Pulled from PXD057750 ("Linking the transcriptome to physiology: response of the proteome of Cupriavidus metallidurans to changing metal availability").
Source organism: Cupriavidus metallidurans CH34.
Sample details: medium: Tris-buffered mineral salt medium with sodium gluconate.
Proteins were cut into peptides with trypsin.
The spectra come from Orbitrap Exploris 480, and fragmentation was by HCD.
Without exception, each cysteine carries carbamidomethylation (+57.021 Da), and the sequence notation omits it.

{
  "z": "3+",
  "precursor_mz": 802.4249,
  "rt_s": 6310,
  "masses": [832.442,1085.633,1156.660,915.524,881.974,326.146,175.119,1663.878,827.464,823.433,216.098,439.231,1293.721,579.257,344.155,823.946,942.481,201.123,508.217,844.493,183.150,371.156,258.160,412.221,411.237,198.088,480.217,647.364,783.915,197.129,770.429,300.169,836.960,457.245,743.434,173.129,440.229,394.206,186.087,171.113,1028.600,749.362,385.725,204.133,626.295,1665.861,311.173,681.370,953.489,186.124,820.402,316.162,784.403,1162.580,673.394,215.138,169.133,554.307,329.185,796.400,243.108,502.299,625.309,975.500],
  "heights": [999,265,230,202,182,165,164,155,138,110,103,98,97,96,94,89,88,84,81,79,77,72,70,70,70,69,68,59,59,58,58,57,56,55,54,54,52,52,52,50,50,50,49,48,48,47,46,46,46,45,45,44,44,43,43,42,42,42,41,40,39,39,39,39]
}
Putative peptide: GANTLWVPGTDHAGIATQIVVER
Posterior probability: 99%
Modifications: none; Chemical formula: C106H169N31O33; Precursor mass error: +1.2 ppm; Share of listed intensity explained: 72%; Source protein: Valine--tRNA ligase (valS, Q1LK19); Location: 77-99; Measured neutral mass: 2404.253 Da; Stretches of unproven order: G1-N3, G9-D11, Q18-I19, V20-E22
Peaks accounted for: 169.133 = VP-CO internal, 171.113 = GI internal, 175.119 = y1+, 186.087 = AN internal, 197.129 = VP internal, 198.088 = NT-H2O internal, 215.138 = TL internal, 216.098 = NT internal, 243.108 = b3+, 300.169 = LW internal, 316.162 = a4+, 326.146 = b4-H2O+, 344.155 = b4+, 371.156 = PGTD internal, 439.231 = b5-H2O+, 440.229 = WVPG internal, 457.245 = b5+, 502.299 = y4+, 508.217 = PGTDH internal, 625.309 = b12++, 626.295 = b6-NH3+, 647.364 = y12++, 743.434 = y6+, 783.915 = y15++, 823.433 = y16-H2O++, 827.464 = y7-NH3+, 832.442 = y16++, 844.493 = y7+, 881.974 = y17++, 915.524 = y8+, 1028.600 = y9+, 1085.633 = y10+, 1156.660 = y11+, 1293.721 = y12+, 1663.878 = y16+